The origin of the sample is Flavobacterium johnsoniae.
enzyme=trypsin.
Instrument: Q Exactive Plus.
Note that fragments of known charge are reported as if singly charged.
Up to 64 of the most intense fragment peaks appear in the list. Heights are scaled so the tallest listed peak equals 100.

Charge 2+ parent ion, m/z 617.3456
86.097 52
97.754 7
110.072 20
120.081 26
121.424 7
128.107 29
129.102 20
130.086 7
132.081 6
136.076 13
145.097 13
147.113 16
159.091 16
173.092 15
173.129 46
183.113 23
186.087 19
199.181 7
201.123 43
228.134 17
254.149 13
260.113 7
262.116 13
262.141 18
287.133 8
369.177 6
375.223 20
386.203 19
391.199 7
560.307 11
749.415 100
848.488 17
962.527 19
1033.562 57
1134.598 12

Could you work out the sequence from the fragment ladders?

Precursor neutral mass is 1232.677 Da (m/z 617.3456, charge state 2+).

y series, reading in from the C-terminus, initial value water plus a proton (19.018):
y1 147.113: +128.095 = K
y2 262.141: +115.028 = D
y3 375.223: +113.082 = L/I
y ion 749.415: +374.192 = a gap, left open
y ion 848.488: +99.073 = V
y ion 962.527: +114.039 = N
y ion 1033.562: +71.035 = A
y ion 1134.598: +101.036 = T
Step from the final y ion to the whole peptide (MH+): 99.09 = V

b ions: N-terminus first, starting mass one proton (1.007):
b2 201.123: +200.116 = tentatively L/I + S, or T + V, order unknown
b4 386.203: +185.080 = tentatively A + N, or G + Q, order unknown

What the steps support is VTANV[374.192 Da]LDK; they leave the rest open. Mass does not tell L from I, so L stands for either.

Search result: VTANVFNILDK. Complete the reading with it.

FNI accounts for the 374.192 gap (calc. 374.195).
Calculated mass 1232.676 Da; observed 1232.677 Da.

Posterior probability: 99%
Peak labels: 749.415 y6, 1033.562 y9, 86.097 Imm-L/I, 173.129 a2, 201.123 b2, 120.081 Imm-F, 183.113 b2-H2O, 129.102 y1-H2O, 375.223 y3, 186.087 int(AN), 386.203 b4, 962.527 y8, 262.141 y2, 228.134 int(NI), 848.488 y7, 147.113 y1, 173.092 int(TA), 262.116 int(FN), 145.097 int(TA-CO), 254.149 b3-H2O, 1134.598 y10, 287.133 int(TAN), 130.086 y1-NH3, 369.177 b4-NH3